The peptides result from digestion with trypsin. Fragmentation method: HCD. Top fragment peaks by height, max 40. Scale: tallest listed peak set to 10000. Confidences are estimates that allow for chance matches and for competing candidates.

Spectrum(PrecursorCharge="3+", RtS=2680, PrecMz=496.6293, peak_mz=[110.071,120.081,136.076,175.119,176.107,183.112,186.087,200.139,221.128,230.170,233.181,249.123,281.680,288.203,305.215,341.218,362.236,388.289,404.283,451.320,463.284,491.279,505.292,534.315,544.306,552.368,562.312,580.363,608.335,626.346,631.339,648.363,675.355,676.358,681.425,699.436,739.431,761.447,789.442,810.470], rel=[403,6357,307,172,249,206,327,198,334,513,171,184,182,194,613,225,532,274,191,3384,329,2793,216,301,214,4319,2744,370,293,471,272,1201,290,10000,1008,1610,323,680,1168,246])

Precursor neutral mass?
1486.866 Da, from (m/z − 1.00728) × 3.

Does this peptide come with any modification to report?
Yes. Mods: a TMTpro tag on the N-terminus and a TMTpro tag on K8.

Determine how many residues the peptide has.
8 residues.

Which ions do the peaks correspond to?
{"451.320": "y1 +K[+304.2071]", "552.368": "y2 +T", "699.436": "y3 +F", "362.236": "b1 +[+304.2071]-G", "491.279": "b2 +E", "562.312": "b3 +A", "676.358": "b4 +N", "789.442": "b5 +I", "681.425": "y3-H2O", "341.218": "y3-H2O^2", "544.306": "b3-H2O", "463.284": "a2", "534.315": "a3", "648.363": "a4", "761.447": "a5", "186.087": "int AN", "221.128": "int FT-CO", "249.123": "int FT", "120.081": "immonium F", "305.215": "intact tag"}

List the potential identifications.
[+304.2071]-GEANIFTK[+304.2071]
Posterior probability: 0.99
Not ruled out: none in contention

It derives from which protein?
Serine/threonine-protein kinase RIO2 (RIOK2, Q9BVS4), residues 524 to 531.

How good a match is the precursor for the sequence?
Computed m/z 496.6286, giving +1.3 ppm error.